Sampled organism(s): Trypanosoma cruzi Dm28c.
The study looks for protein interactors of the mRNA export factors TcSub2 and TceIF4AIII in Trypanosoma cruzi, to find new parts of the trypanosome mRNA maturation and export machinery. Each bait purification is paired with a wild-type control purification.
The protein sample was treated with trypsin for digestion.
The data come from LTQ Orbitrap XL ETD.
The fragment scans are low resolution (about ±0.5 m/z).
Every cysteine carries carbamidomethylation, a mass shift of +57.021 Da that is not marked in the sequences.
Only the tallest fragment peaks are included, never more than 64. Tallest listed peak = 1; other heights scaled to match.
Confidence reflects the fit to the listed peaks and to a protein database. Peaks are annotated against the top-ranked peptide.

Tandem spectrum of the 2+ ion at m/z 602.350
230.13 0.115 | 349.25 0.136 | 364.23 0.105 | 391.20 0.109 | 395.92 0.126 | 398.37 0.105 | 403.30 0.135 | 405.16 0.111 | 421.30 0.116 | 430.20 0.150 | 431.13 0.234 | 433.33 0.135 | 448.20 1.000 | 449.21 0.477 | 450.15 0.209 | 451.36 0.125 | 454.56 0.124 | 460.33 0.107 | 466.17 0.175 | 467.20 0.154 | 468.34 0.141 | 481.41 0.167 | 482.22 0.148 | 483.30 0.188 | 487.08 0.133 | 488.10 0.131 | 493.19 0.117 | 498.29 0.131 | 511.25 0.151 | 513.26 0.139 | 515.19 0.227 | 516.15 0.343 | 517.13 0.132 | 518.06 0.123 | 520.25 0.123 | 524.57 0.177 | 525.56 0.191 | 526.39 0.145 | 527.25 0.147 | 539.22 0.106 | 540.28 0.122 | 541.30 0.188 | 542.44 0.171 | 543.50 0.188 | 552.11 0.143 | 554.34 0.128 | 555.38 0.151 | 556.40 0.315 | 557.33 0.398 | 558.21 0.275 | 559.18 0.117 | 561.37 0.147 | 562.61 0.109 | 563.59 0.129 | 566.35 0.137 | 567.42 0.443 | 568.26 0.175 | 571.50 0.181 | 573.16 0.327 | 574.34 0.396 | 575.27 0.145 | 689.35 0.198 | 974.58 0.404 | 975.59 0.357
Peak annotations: 349.25 is y3+, 448.20 is y4+, 561.37 is y5+, 974.58 is y9+, 230.13 is b2+, 513.26 is b5-NH3+
Interpretation: TKGDQILVTTK
Probability: 0.95
Modifications: none; Formula: C52H94N14O18; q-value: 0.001; From protein: Putative 60S ribosomal protein L28 (C4B63_12g1344c, A0A2V2VQ70); Taxon: Trypanosoma cruzi; Observed mass: 1202.685 Da